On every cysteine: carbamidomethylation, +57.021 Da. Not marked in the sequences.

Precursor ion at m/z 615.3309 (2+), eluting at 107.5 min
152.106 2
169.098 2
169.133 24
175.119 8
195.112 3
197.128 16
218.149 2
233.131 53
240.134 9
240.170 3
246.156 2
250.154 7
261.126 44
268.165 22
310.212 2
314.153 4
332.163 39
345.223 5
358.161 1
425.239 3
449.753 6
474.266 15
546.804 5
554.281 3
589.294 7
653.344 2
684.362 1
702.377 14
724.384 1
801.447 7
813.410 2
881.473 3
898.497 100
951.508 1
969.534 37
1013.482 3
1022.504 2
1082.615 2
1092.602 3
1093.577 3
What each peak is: 169.098 [internal-AP]; 175.119 [y1]; 197.128 [b2-CH4SO]; 233.131 [a2]; 246.156 [y2]; 261.126 [b2]; 268.165 [b3-CH4SO]; 310.212 [internal-PVL]; 314.153 [b3-H2O]; 332.163 [b3]; 345.223 [y3]; 358.161 [internal-LDE]; 425.239 [internal-PVLD]; 449.753 [y8++]; 474.266 [y4]; 554.281 [internal-PVLDE]; 589.294 [y5]; 653.344 [internal-PVLDEV]; 684.362 [y6-H2O]; 702.377 [y6]; 801.447 [y7]; 881.473 [y8-NH3]; 898.497 [y8]; 969.534 [y9]; 1082.615 [y10]
Interpretation: M[+15.9949]IAPVLDEVAR
Probability correct: 0.99
PTMs: oxidation on M1
Elemental formula: C53H92N14O17S
Theoretical neutral mass: 1228.6486 Da
Mass error: -1.1 ppm
Intensity explained: 85%
Cleavages seen: 10 of 10
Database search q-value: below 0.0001
Protein: Thioredoxin (trxA, Q9X2T1)
Species: Pseudomonas aeruginosa
Residues the ladder does not order: none

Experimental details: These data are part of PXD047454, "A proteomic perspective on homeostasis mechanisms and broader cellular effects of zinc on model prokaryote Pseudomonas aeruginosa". The sample was prepared from Pseudomonas aeruginosa PAO1. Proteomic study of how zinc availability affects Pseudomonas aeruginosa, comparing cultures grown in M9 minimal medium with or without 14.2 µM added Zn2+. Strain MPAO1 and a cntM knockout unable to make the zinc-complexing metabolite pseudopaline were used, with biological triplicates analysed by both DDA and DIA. The sample: material: cells; medium: M9 minimal medium; time: 16 h (mid-log phase). enzyme=trypsin. Instrument = Q Exactive.